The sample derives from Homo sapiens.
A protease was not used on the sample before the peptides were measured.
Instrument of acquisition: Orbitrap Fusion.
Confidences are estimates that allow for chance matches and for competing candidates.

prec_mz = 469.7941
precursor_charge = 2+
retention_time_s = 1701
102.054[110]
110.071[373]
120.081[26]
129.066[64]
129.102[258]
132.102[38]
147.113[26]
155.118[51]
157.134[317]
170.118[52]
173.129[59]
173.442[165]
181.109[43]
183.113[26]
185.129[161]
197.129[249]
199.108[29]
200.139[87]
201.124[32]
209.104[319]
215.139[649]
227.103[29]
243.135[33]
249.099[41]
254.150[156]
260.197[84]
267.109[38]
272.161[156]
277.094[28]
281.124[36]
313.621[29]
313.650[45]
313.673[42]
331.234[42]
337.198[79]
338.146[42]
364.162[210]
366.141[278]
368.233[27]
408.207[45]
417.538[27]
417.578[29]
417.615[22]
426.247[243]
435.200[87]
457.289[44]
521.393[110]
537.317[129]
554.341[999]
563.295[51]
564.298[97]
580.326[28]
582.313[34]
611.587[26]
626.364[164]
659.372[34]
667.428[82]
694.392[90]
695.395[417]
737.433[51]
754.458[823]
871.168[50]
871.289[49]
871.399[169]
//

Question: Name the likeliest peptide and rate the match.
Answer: AISLPGPRK - almost certain, 99%

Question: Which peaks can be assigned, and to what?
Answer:
m/z 129.102: y1-H2O
m/z 147.113: y1
m/z 157.134: a2
m/z 185.129: b2
m/z 254.150: b3-H2O
m/z 272.161: b3
m/z 457.289: y4
m/z 537.317: y5-NH3
m/z 554.341: y5
m/z 667.428: y6
m/z 737.433: y7-NH3
m/z 754.458: y7

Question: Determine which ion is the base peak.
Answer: The signal at m/z 554.341 is annotated y5: the last 5 residues (PGPRK), charge 1+.

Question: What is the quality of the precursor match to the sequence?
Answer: Calculation gives m/z 469.7927, hence an error of +2.9 ppm.

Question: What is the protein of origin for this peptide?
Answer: Cyclin-A2 (CCNA2, P20248), residues 131 to 139.